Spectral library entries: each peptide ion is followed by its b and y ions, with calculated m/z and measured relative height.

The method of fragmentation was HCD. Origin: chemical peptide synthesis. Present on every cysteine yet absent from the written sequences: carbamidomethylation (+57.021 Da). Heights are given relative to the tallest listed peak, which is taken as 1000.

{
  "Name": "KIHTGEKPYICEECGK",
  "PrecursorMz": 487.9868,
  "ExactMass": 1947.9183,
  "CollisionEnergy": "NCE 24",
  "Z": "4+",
  "mass_to_charge": [147.113, 204.134, 240.650, 364.165, 379.245, 389.889, 391.644, 443.232, 448.186, 486.247, 493.208, 524.234, 527.788, 569.920, 578.244, 584.330, 601.612, 607.615, 622.250, 642.292, 664.345, 706.813, 728.866, 735.324, 782.281, 785.847, 895.365],
  "h": [74, 111, 74, 296, 185, 259, 481, 259, 74, 148, 556, 222, 259, 74, 74, 370, 111, 259, 926, 37, 111, 74, 37, 333, 1000, 111, 74],
  "label": ["y1", "y2", "b4++", "y3", "b3", "b10+++", "y6++", "b11+++", "y7++", "b12+++", "y4", "y13+++", "b9++", "y14+++", "y9++", "b10++", "b15+++", "y15+++", "y5", "y10++", "b11++", "y11++", "b12++", "y12++", "y6", "y13++", "y7"]
}

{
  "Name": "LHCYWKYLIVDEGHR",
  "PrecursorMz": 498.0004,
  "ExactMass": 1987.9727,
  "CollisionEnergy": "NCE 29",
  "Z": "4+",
  "mass_to_charge": [156.593, 175.119, 185.103, 249.625, 251.150, 307.138, 312.178, 356.672, 367.861, 369.199, 380.665, 411.181, 413.214, 444.713, 469.756, 498.242, 526.245, 551.288, 574.244, 580.284, 582.787, 613.269, 625.970, 639.329, 688.863, 708.375, 712.337, 746.376, 760.324, 825.421, 888.419, 938.505, 1051.482, 1101.569, 1164.566],
  "h": [70, 180, 130, 80, 450, 130, 110, 140, 20, 570, 10, 140, 150, 30, 90, 910, 280, 80, 130, 40, 530, 1000, 70, 220, 20, 20, 520, 80, 200, 230, 80, 70, 10, 20, 60],
  "label": ["y2++", "y1", "y3++", "y4++", "b2", "y5++", "y2", "y6++", "y9+++", "y3", "b5++", "b3", "y7++", "b6++", "y8++", "y4", "b7++", "y9++", "b4", "y13+++", "b8++", "y5", "y14+++", "b9++", "b10++", "y11++", "y6", "b11++", "b5", "y7", "b6", "y8", "b7", "y9", "b8"]
}

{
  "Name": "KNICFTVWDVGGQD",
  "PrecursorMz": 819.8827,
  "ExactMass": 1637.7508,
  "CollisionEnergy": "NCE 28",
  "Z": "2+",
  "mass_to_charge": [243.145, 262.103, 319.125, 356.229, 376.146, 475.215, 516.260, 525.266, 582.779, 590.242, 632.313, 660.824, 663.328, 689.335, 764.376, 776.321, 863.444, 875.389, 976.437, 1049.524, 1164.551, 1263.619, 1320.641, 1377.662],
  "h": [40, 530, 250, 230, 530, 420, 190, 30, 180, 290, 170, 70, 330, 40, 250, 670, 1000, 70, 40, 440, 680, 640, 160, 100],
  "label": ["b2", "y2", "y3", "b3", "y4", "y5", "b4", "b8++", "b9++", "y6", "b10++", "b11++", "b5", "b12++", "b6", "y7", "b7", "y8", "y9", "b8", "b9", "b10", "b11", "b12"]
}

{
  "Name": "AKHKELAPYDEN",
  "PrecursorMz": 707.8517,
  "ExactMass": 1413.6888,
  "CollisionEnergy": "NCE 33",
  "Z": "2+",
  "mass_to_charge": [133.061, 200.139, 262.103, 337.198, 377.130, 389.732, 438.259, 465.293, 519.790, 540.194, 577.304, 594.336, 608.286, 637.246, 641.825, 707.420, 708.284, 778.457, 875.510, 1038.573, 1078.505, 1153.600, 1215.564, 1282.643],
  "h": [420, 180, 130, 90, 100, 50, 160, 110, 140, 60, 470, 90, 60, 850, 380, 330, 180, 1000, 60, 170, 80, 210, 120, 80],
  "label": ["y1", "b2", "y2", "b3", "y3", "b7++", "b8++", "b4", "b9++", "y4", "b10++", "b5", "y10++", "y5", "b11++", "b6", "y6", "b7", "b8", "b9", "y9", "b10", "y10", "b11"]
}

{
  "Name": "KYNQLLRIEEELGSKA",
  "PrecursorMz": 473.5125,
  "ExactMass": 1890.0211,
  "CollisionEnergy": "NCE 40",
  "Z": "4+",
  "mass_to_charge": [136.074, 218.150, 238.147, 292.166, 305.182, 306.184, 362.203, 458.772, 475.287, 515.314, 534.267, 579.835, 604.330, 622.846, 644.356, 647.351, 708.878],
  "h": [140, 380, 80, 100, 160, 40, 1000, 160, 220, 40, 80, 220, 20, 40, 220, 40, 80],
  "label": ["immonium Y", "y2", "y5++", "b2", "y3", "b7+++", "y4", "b7++", "y5", "b8++", "b4", "b9++", "y6", "y11++", "b10++", "b5", "b11++"]
}